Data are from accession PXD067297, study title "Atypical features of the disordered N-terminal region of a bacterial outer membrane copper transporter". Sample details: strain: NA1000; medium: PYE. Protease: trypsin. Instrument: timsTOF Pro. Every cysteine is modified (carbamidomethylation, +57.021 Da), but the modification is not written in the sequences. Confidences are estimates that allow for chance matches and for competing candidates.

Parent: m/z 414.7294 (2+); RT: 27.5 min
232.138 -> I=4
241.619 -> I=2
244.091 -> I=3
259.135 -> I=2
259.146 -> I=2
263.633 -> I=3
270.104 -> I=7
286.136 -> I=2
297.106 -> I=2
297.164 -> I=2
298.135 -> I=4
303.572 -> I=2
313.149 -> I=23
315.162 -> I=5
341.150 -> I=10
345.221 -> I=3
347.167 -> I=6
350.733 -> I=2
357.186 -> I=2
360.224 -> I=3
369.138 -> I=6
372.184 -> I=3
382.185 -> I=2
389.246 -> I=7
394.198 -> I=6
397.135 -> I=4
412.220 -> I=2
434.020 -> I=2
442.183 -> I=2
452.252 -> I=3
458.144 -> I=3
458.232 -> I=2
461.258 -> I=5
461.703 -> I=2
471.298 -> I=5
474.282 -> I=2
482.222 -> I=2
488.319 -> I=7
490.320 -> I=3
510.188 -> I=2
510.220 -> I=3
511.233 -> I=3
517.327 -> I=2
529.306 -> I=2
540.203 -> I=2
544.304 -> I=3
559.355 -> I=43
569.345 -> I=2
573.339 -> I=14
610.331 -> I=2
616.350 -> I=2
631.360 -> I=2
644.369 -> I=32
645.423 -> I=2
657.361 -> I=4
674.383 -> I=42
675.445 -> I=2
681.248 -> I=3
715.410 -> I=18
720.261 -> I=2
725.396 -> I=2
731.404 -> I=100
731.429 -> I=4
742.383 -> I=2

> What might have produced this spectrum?
PGDAVLTR, 99%

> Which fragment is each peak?
731.404: y7 | 559.355: y5 | 674.383: y6 | 313.149: a4 | 341.150: b4 | 389.246: y3 | 488.319: y4 | 471.298: y4-NH3 | 657.361: y6-NH3 | 244.091: GDA internal

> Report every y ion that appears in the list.
y3, y4, y5, y6 and y7.

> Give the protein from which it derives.
Phenylalanine-4-hydroxylase (phhA, Q9A7V7), residues 269 to 276.

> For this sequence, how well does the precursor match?
Calculated m/z 414.7323 implies an error of -7.1 ppm.